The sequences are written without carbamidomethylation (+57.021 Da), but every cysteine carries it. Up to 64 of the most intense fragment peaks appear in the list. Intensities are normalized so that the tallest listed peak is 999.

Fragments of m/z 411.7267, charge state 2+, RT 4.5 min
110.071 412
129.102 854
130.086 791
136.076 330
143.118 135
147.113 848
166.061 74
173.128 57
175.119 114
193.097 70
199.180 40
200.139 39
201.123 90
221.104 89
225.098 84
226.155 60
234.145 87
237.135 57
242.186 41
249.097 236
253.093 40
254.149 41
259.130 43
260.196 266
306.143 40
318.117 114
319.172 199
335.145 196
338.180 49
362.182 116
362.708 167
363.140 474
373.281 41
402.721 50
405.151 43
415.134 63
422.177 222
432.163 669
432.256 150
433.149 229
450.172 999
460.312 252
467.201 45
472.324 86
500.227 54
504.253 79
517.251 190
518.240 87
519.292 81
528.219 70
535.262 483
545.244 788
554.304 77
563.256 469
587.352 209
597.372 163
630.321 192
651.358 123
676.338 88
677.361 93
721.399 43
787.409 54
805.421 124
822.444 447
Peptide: (pyro)-QNHSILK
Assignment confidence: near certain, 99%
Other contenders: n/a
Calculated monoisotopic mass: 821.4396 Da; Precursor error: -0.9 ppm
Assignments:
| m/z | ion |
|---|---|
| 450.172 | b4 |
| 129.102 | y1-H2O |
| 147.113 | y1 |
| 130.086 | y1-NH3 |
| 545.244 | b5-H2O |
| 432.163 | b4-H2O |
| 535.262 | a5 |
| 363.140 | b3 |
| 563.256 | b5 |
| 822.444 | p |
| 110.071 | immonium H |
| 260.196 | y2 |
| 460.312 | y4 |
| 433.149 | b4-NH3 |
| 422.177 | a4 |
| 335.145 | a3 |
| 597.372 | y5 |
| 201.123 | internal SI |
| 676.338 | b6 |
| 225.098 | internal HS |
| 173.128 | internal SI-CO |
| 402.721 | p-H2O^2+ |
| 338.180 | internal HSI |
| 242.186 | y2-H2O |
| 373.281 | y3 |

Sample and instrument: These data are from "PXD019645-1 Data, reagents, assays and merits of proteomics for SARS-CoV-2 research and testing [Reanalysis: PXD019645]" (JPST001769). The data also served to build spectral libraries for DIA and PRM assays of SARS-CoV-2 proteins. Cleavage enzyme: trypsin. Acquired on Orbitrap Fusion Lumos.